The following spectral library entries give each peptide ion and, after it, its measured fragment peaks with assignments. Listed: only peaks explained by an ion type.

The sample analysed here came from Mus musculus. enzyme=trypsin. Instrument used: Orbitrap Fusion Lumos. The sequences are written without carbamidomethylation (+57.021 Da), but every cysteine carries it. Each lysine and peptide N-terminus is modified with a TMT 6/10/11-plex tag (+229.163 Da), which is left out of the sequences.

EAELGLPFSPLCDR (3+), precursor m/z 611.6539
[120.081,8] (imm. F), [133.043,2] (imm. C(cam)), [157.097,3] (internal SP-CO), [158.093,4] (y1-NH3), [167.082,4] (internal SP-H2O)
[175.119,22] (y1), [183.149,4] (internal LP-CO), [185.092,4] (internal SP), [211.144,3] (internal LP), [217.134,27] (internal PF-CO)
[230.170,22] (whole tag), [235.108,3] (internal FS), [245.129,13] (internal PF), [273.120,2] (y2-NH3), [276.065,2] (internal CD)
[290.146,2] (y2), [314.150,3] (internal PFS-H2O), [330.661,4] (y5(2+)), [331.219,4] (a1), [332.161,8] (internal PFS)
[359.213,14] (b1), [365.171,2] (y6-H2O(2+)), [371.175,3] (internal PLC), [402.255,3] (a2), [430.250,11] (b2)
[433.150,7] (y3-NH3), [450.177,7] (y3), [458.208,2] (internal SPLC), [486.202,3] (internal PLCD), [531.298,10] (a3)
[559.293,53] (b3), [563.261,6] (y4), [643.288,6] (y5-NH3), [644.382,4] (a4), [660.314,33] (y5)
[672.377,24] (b4), [701.404,3] (a5), [711.387,2] (b5-H2O), [729.399,100] (b5), [730.320,3] (y6-NH3)
[747.346,37] (y6), [814.488,12] (a6), [842.482,17] (b6), [876.403,2] (y7-H2O), [894.414,25] (y7)
[973.458,2] (y8-H2O), [974.443,2] (y8-NH3), [991.467,30] (y8)
Estimated confidence: 99%

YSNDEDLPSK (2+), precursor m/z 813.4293
[136.076,2] (imm. Y), [185.092,1] (internal PS), [202.083,2] (internal SN), [230.171,100] (whole tag), [245.077,2] (internal DE)
[317.110,3] (internal SND), [360.105,3] (internal DED), [365.239,18] (a1), [376.277,23] (y1), [393.234,22] (b1)
[452.272,4] (a2), [462.255,1] (b2-H2O), [463.309,9] (y2), [474.148,2] (internal NDED), [480.267,8] (b2)
[542.350,2] (y3-H2O), [560.362,65] (y3), [566.315,3] (a3), [576.298,1] (b3-H2O), [594.310,6] (b3)
[655.436,2] (y4-H2O), [673.446,31] (y4), [692.310,1] (b4-NH3), [709.337,29] (b4), [788.472,4] (y5)
[804.919,1] (p-NH3(2+)), [810.385,3] (a5), [838.380,8] (b5), [899.505,2] (y6-H2O), [917.514,6] (y6)
[935.396,5] (b6-H2O), [936.381,4] (b6-NH3), [953.407,81] (b6), [1032.549,2] (y7), [1038.496,5] (a7)
[1066.490,14] (b7), [1146.585,2] (y8), [1163.549,1] (b8), [1233.616,4] (y9)
Estimated confidence: 99%